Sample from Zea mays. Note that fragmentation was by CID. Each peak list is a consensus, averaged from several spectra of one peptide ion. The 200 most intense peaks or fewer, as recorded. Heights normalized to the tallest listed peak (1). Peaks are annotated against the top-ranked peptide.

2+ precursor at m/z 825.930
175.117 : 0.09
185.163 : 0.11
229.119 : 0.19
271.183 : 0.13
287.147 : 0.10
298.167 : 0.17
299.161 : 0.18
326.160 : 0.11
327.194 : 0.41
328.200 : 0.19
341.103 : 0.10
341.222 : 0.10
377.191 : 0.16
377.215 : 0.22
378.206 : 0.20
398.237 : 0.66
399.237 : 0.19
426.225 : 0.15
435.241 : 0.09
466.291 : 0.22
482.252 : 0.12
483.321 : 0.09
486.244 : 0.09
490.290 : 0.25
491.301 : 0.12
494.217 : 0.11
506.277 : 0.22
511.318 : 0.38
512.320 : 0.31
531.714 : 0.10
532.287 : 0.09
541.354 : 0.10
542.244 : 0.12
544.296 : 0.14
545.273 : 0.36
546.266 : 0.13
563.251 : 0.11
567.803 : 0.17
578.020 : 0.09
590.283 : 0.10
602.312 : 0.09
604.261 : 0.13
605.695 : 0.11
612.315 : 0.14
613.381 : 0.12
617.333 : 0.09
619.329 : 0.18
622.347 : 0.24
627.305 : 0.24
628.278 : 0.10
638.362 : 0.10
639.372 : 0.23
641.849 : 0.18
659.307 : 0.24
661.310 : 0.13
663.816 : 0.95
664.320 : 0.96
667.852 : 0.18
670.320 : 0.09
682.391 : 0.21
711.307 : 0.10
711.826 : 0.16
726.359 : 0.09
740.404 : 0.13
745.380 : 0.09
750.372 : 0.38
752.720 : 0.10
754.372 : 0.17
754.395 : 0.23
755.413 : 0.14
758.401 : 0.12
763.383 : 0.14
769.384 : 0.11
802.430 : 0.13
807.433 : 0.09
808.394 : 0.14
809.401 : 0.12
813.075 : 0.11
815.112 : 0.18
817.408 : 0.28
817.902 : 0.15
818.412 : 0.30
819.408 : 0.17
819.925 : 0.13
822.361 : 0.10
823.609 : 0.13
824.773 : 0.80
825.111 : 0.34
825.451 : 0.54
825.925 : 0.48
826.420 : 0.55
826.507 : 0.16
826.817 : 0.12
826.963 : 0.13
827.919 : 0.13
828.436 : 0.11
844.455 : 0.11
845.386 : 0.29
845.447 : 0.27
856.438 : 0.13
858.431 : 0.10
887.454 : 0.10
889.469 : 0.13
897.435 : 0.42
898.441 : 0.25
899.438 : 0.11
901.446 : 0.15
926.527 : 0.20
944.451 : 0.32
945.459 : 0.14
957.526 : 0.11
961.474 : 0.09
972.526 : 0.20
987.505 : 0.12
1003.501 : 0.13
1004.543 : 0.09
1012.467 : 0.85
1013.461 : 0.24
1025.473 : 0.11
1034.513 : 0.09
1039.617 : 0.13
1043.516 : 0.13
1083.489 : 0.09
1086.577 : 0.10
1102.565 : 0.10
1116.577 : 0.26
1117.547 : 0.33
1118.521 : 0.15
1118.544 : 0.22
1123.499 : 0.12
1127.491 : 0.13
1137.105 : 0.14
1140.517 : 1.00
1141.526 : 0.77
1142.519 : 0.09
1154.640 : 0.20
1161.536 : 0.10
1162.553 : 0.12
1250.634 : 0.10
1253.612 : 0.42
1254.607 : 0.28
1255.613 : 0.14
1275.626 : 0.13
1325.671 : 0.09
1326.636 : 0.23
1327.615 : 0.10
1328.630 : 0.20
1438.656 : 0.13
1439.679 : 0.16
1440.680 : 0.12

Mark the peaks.
  175.117 y1
  377.215 y3
  490.290 y4
  619.329 y5
  750.372 y6
  897.435 y7
  1012.467 y8
  1140.517 y9
  1253.612 y10
  627.305 y10^2+
  1438.656 y12
  769.384 y13^2+
  327.194 b3
  398.237 b4
  511.318 b5
  639.372 b6
  754.395 b7
  901.446 b8
  1161.536 b10
  602.312 y5-NH3
  1123.499 y9-NH3
  711.307 y12-NH3^2+
  622.347 b6-NH3
  185.163 a2
  483.321 a5
  817.408 parent-NH3^2+
  825.925 parent^2+
  328.200 b3 M+1
  399.237 b4 M+1
  491.301 y4 M+1
  817.902 parent-NH3^2+ M+1
  818.412 parent-NH3^2+ M+2
  826.420 parent^2+ M+1
  898.441 y7 M+1
  899.438 y7 M+2
  1013.461 y8 M+1
  1141.526 y9 M+1
  1142.519 y9 M+2
  1162.553 b10 M+1
  1254.607 y10 M+1
  1255.613 y10 M+2
  1439.679 y12 M+1
  1440.680 y12 M+2

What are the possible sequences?
IVNALQDFMEITTR
Posterior probability: 99%

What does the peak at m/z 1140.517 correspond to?
At m/z 1140.517: y9, corresponding to the last 9 residues (QDFMEITTR), charge 1+.